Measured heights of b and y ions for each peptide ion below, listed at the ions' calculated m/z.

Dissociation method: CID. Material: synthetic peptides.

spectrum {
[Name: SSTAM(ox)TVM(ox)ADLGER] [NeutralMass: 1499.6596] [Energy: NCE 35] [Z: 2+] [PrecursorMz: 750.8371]
mz & Abundance & ion \\
1326.603 & 121 & y12 \\
1326.555 & 121 & b13 \\
1225.555 & 97 & y11 \\
1197.513 & 25 & b12 \\
1154.518 & 397 & y10 \\
1140.491 & 161 & b11 \\
1027.407 & 232 & b10 \\
1007.483 & 626 & y9 \\
912.380 & 99 & b9 \\
906.435 & 392 & y8 \\
841.343 & 115 & b8 \\
807.367 & 1000 & y7 \\
707.321 & 63 & y13++ \\
694.308 & 187 & b7 \\
663.805 & 400 & y12++ \\
660.331 & 416 & y6 \\
613.281 & 308 & y11++ \\
595.239 & 105 & b6 \\
589.294 & 340 & y5 \\
577.763 & 190 & y10++ \\
494.192 & 95 & b5 \\
474.267 & 412 & y4 \\
404.187 & 6 & y7++ \\
361.183 & 309 & y3 \\
347.156 & 67 & b4 \\
304.162 & 57 & y2 \\
276.119 & 12 & b3 \\
}

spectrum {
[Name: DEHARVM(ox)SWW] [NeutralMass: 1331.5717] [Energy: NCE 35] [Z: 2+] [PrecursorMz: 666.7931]
mz & Abundance & ion \\
1128.489 & 185 & b9 \\
1088.509 & 21 & y8 \\
951.451 & 181 & y7 \\
942.410 & 157 & b8 \\
880.413 & 135 & y6 \\
855.378 & 340 & b7 \\
724.312 & 32 & y5 \\
708.342 & 152 & b6 \\
625.244 & 107 & y4 \\
609.280 & 363 & y9++ \\
609.274 & 363 & b5 \\
564.748 & 1000 & b9++ \\
544.758 & 650 & y8++ \\
478.208 & 53 & y3 \\
476.229 & 19 & y7++ \\
471.709 & 184 & b8++ \\
453.173 & 73 & b4 \\
428.193 & 65 & b7++ \\
391.176 & 92 & y2 \\
382.136 & 111 & b3 \\
354.675 & 8 & b6++ \\
305.141 & 5 & b5++ \\
245.077 & 38 & b2 \\
205.097 & 39 & y1 \\
}

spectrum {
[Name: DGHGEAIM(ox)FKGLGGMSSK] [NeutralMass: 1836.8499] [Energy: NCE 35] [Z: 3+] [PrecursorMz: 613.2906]
mz & Abundance & ion \\
1342.686 & 2 & y13 \\
1329.626 & 1 & b13 \\
1272.604 & 3 & b12 \\
1159.520 & 6 & b11 \\
1158.565 & 11 & y11 \\
1102.499 & 9 & b10 \\
1011.529 & 54 & y10 \\
974.404 & 136 & b9 \\
864.461 & 63 & y9 \\
861.919 & 41 & y17++ \\
846.379 & 78 & b17++ \\
833.408 & 43 & y16++ \\
827.335 & 147 & b8 \\
802.863 & 137 & b16++ \\
764.879 & 1000 & y15++ \\
759.347 & 37 & b15++ \\
736.368 & 791 & y14++ \\
736.366 & 791 & y8 \\
680.300 & 200 & b7 \\
679.344 & 85 & y7 \\
671.846 & 198 & y13++ \\
665.316 & 32 & b13++ \\
636.806 & 95 & b12++ \\
636.328 & 95 & y12++ \\
580.264 & 243 & b11++ \\
579.786 & 87 & y11++ \\
567.216 & 149 & b6 \\
566.260 & 188 & y6 \\
509.239 & 58 & y5 \\
506.268 & 66 & y10++ \\
496.179 & 104 & b5 \\
487.705 & 38 & b9++ \\
452.217 & 22 & y4 \\
432.734 & 60 & y9++ \\
414.171 & 26 & b8++ \\
368.687 & 17 & y8++ \\
367.136 & 52 & b4 \\
340.176 & 9 & y7++ \\
321.177 & 27 & y3 \\
310.115 & 144 & b3 \\
284.112 & 8 & b6++ \\
283.634 & 9 & y6++ \\
255.123 & 7 & y5++ \\
234.145 & 31 & y2 \\
184.072 & 3 & b4++ \\
173.056 & 4 & b2 \\
}

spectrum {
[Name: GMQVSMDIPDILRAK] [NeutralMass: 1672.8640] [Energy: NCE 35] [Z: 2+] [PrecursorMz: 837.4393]
mz & Abundance & ion \\
1527.766 & 30 & b14 \\
1485.809 & 5 & y13 \\
1456.729 & 39 & b13 \\
1357.751 & 94 & y12 \\
1300.628 & 29 & b12 \\
1258.682 & 310 & y11 \\
1187.543 & 26 & b11 \\
1171.650 & 150 & y10 \\
1074.459 & 35 & b10 \\
1040.610 & 264 & y9 \\
959.432 & 13 & b9 \\
925.583 & 555 & y8 \\
862.380 & 184 & b8 \\
812.499 & 1000 & y7 \\
808.929 & 40 & y14++ \\
764.387 & 13 & b14++ \\
749.296 & 153 & b7 \\
743.408 & 117 & y13++ \\
728.868 & 24 & b13++ \\
715.446 & 35 & y6 \\
679.379 & 113 & y12++ \\
634.269 & 44 & b6 \\
629.845 & 50 & y11++ \\
600.419 & 299 & y5 \\
586.329 & 5 & y10++ \\
503.228 & 38 & b5 \\
487.335 & 79 & y4 \\
463.295 & 11 & y8++ \\
416.196 & 61 & b4 \\
406.753 & 4 & y7++ \\
374.251 & 33 & y3 \\
317.128 & 74 & b3 \\
}

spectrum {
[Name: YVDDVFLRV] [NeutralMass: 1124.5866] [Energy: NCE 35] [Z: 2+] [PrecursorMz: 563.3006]
mz & Abundance & ion \\
1008.515 & 45 & b8 \\
962.531 & 29 & y8 \\
863.462 & 1000 & y7 \\
852.414 & 80 & b7 \\
748.435 & 121 & y6 \\
739.330 & 56 & b6 \\
633.408 & 117 & y5 \\
592.261 & 205 & b5 \\
534.340 & 547 & y4 \\
504.761 & 548 & b8++ \\
493.193 & 138 & b4 \\
481.769 & 12 & y8++ \\
432.235 & 11 & y7++ \\
387.271 & 130 & y3 \\
378.166 & 86 & b3 \\
317.208 & 8 & y5++ \\
274.187 & 134 & y2 \\
263.139 & 279 & b2 \\
}